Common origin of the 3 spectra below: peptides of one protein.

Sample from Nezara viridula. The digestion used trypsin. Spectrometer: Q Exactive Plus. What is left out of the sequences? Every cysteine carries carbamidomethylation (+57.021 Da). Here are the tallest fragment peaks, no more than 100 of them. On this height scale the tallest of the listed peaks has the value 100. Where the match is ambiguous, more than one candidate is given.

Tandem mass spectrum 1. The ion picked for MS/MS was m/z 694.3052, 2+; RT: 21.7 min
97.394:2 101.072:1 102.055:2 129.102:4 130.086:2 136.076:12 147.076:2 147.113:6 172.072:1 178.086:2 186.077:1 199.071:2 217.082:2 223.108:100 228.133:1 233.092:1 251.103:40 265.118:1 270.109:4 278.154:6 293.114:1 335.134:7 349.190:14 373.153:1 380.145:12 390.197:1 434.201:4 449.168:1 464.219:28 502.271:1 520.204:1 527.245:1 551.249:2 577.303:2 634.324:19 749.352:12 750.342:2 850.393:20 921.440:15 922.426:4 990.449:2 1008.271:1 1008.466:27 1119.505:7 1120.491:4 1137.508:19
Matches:
* SYESATDGIN[Deamidated]AMK (almost certain)
What each peak is: 147.113: y1+ | 278.154: y2+ | 349.190: y3+ | 464.219: y4+ | 577.303: y5+ | 634.324: y6+ | 749.352: y7+ | 850.393: y8+ | 921.440: y9+ | 1008.466: y10+ | 1137.508: y11+ | 251.103: b2+ | 380.145: b3+ | 129.102: y1-H2O+ | 130.086: y1-NH3+ | 990.449: y10-H2O+ | 1119.505: y11-H2O+ | 1120.491: y11-NH3+ | 233.092: b2-H2O+ | 449.168: b4-H2O+ | 520.204: b5-H2O+ | 223.108: a2+ | 199.071: internal ES-H2O | 217.082: internal ES | 265.118: internal YE-CO | 293.114: internal YE | 102.055: imm. E | 136.076: imm. Y

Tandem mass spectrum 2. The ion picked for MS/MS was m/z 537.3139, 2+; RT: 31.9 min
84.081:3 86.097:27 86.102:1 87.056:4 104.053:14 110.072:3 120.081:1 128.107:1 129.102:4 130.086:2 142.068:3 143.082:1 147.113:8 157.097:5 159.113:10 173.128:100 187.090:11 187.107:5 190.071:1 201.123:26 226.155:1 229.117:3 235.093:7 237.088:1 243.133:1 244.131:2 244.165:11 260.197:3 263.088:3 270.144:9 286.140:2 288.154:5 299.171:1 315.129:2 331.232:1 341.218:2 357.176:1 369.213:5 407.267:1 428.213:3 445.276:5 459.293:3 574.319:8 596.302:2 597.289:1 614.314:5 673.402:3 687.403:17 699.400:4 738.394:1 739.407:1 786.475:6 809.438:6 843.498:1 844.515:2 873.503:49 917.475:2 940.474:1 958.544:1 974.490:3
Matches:
* SISVIENAIK (almost certain)
What each peak is: 147.113: y1+ | 260.197: y2+ | 331.232: y3+ | 445.276: y4+ | 574.319: y5+ | 687.403: y6+ | 786.475: y7+ | 873.503: y8+ | 201.123: b2+ | 288.154: b3+ | 129.102: y1-H2O+ | 130.086: y1-NH3+ | 270.144: b3-H2O+ | 369.213: b4-H2O+ | 173.128: a2+ | 159.113: internal SV-CO | 187.107: internal SV | 243.133: internal IE | 299.171: internal NAI | 315.129: internal ENA | 357.176: internal IEN | 428.213: internal IENA | 84.081: imm. K-NH3 | 86.097: imm. L/I | 87.056: imm. N

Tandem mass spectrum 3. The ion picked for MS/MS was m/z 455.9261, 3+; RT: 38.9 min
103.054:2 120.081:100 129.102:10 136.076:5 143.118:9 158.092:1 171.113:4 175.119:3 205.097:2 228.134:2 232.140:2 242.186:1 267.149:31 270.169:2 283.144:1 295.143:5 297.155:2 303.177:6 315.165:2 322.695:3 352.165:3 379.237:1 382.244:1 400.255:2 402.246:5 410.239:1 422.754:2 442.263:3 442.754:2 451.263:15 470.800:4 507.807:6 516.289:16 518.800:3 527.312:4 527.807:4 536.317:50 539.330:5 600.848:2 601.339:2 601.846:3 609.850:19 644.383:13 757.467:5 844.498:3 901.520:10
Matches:
* FFGLGSLKNVAGR (almost certain)
What each peak is: 175.119: y1+ | 232.140: y2+ | 303.177: y3+ | 402.246: y4+ | 516.289: y5+ | 644.383: y6+ | 322.695: y6++ | 757.467: y7+ | 379.237: y7++ | 844.498: y8+ | 422.754: y8++ | 901.520: y9+ | 451.263: y9++ | 507.807: y10++ | 536.317: y11++ | 609.850: y12++ | 295.143: b2+ | 352.165: b3+ | 158.092: y1-NH3+ | 442.263: y9-H2O++ | 442.754: y9-NH3++ | 527.312: y11-H2O++ | 527.807: y11-NH3++ | 600.848: y12-H2O++ | 601.339: y12-NH3++ | 267.149: a2+ | 143.118: internal GL-CO | 171.113: internal GL | 205.097: internal FG | 228.134: internal GLG | 242.186: internal LK | 315.165: internal GLGS | 120.081: imm. F | 601.846: y12-NH3++ M+1

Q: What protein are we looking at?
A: Neuropeptide (NEZAVI_LOCUS15768, A0A9P0MZJ6).

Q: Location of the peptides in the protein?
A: FFGLGSLKNVAGR (22-34), SISVIENAIK (78-87), SYESATDGINAMK (144-156).

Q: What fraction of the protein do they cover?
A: 36 out of 402 residues (9%).